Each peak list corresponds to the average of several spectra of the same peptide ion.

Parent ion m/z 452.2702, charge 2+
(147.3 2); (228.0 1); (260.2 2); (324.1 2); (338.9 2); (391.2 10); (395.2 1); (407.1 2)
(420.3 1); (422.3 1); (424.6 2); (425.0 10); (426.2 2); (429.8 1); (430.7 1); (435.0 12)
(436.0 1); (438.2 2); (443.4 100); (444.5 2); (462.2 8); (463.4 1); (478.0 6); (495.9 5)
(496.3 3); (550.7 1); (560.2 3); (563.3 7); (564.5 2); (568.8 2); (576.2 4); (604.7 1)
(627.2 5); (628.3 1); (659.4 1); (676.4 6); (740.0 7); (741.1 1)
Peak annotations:
147.3 y1
260.2 y2
391.2 y3
462.2 y4
563.3 y5
676.4 y6
338.9 y6++
496.3 b5-NH3
443.4 parent-H2O++
463.4 y4 isotope
ID: QVLTAMIK - 99%
Monoisotopic mass: 902.5259 Da; Bond coverage: 6 of 7; From protein: 2-methylcitrate dehydratase (prpD, P77243); Position in protein: 143-150; Taxon: Escherichia coli; Residues the ladder does not order: Q1-V2

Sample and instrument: This one is from Escherichia coli. Fragmentation | CID. The fragment scans are low resolution (about ±0.5 m/z).